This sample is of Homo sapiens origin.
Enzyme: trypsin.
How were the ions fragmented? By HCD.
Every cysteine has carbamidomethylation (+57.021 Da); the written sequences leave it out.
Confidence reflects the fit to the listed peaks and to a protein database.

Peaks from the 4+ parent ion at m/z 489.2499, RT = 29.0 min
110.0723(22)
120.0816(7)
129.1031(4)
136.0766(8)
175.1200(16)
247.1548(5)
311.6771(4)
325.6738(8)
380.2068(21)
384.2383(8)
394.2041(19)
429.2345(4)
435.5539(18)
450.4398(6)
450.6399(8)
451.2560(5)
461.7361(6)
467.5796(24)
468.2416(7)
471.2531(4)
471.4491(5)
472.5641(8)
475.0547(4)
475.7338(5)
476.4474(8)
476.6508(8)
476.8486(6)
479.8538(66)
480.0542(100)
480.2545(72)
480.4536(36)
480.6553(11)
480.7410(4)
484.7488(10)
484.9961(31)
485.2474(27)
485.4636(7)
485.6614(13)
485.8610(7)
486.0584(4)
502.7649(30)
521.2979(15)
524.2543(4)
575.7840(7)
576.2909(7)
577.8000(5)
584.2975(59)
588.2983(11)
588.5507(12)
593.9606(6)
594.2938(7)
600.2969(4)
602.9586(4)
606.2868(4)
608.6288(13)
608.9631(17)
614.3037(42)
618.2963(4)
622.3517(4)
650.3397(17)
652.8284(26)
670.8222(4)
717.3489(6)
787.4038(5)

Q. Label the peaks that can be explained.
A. 175.1200 y(1) +R | 429.2345 y(6)^2+ | 502.7649 y(7)^2+ +F | 584.2975 y(8)^2+ +Y | 652.8284 y(9)^2+ +H | 435.5539 y(9)^3+ | 717.3489 y(10)^2+ +E | 524.2543 y(11)^3+ +H | 576.2909 y(12)^3+ +R | 614.3037 y(13)^3+ +N | 384.2383 b(3) +INR | 521.2979 b(4) +H | 650.3397 b(5) +E | 325.6738 b(5)^2+ | 787.4038 b(6) +H | 394.2041 b(6)^2+ | 475.7338 b(7)^2+ +Y | 606.2868 b(9)^2+ +FN | 593.9606 b(13)^3+ | 451.2560 y(3)-17 | 575.7840 y(8)-17^2+ | 484.7488 precursor-18^4+ | 484.9961 precursor-17^4+ | 110.0723 imm. H | 120.0816 imm. F | 136.0766 imm. Y | 485.2474 precursor-17^4+ isotope | 594.2938 b(13)^3+ isotope

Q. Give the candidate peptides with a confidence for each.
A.
- INRHEHYFNQFHRR [very high, 99%]

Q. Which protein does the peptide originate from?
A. Calreticulin-3 (CALR3, Q96L12), residues 368 to 381.

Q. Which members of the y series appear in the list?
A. y1, y6, y7, y8, y9, y10, y11, y12 and y13.

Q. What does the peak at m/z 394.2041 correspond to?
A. m/z 394.2041 is assigned as b(6)^2+, that is, the first 6 residues (INRHEH), charge 2+.

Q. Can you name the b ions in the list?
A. b3, b4, b5, b6, b7, b9 and b13.